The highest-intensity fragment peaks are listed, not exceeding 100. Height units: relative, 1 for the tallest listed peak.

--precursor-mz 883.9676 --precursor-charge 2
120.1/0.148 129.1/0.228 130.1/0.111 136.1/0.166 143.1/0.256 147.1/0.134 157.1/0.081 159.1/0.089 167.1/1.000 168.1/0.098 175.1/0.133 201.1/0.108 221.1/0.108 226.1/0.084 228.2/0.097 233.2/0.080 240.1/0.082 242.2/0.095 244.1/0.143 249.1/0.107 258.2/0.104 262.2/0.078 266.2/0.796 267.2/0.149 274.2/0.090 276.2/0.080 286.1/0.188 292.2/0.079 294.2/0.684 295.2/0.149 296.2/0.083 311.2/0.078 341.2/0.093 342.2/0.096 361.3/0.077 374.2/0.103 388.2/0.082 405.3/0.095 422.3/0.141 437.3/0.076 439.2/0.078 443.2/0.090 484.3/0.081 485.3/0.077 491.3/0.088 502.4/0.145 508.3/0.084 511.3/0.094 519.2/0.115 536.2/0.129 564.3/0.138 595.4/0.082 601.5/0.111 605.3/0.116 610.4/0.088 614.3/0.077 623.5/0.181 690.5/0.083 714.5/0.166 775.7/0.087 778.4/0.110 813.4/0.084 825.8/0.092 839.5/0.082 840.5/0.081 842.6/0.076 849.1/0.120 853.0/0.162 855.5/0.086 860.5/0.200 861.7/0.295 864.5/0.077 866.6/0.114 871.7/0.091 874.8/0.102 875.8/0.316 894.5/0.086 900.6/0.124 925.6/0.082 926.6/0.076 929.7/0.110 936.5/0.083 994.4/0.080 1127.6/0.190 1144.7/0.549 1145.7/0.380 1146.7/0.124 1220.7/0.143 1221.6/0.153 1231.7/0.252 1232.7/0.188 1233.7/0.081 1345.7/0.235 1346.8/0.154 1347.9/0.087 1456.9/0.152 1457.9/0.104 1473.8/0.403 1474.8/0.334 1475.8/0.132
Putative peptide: [+57.0215]-HVQNSPFSVLVQAQR, low; or H[+57.0215]VQNSPFSVLVQAQR, very low
Neutral mass: 1765.921 Da
Peaks accounted for for the first candidate:
  175.1 y1
  374.2 y3
  502.4 y4
  601.5 y5
  714.5 y6
  813.4 y7
  900.6 y8
  1144.7 y10
  1231.7 y11
  1345.7 y12
  1473.8 y13
  294.2 b2
  422.3 b3
  536.2 b4
  623.5 b5
  484.3 y4-H2O
  276.2 b2-H2O
  405.3 b3-NH3
  519.2 b4-NH3
  605.3 b5-H2O
  936.5 b8-H2O
  167.1 a1
  266.2 a2
  508.3 a4
  595.4 a5
  839.5 a7
  875.8 precursor-NH3^2
  120.1 immonium F
  1145.7 y10 isotope
  1232.7 y11 isotope
  1346.8 y12 isotope
  1474.8 y13 isotope

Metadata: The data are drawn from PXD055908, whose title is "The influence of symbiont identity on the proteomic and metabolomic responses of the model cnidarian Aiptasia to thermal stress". This sample is of Exaiptasia diaphana origin. Conditions of this sample: material: host tissue fraction (symbionts removed). Cleavage enzyme: trypsin. Precursors were fragmented using HCD; instrument: Orbitrap Fusion Lumos. Fragment m/z values are accurate only to about 0.5.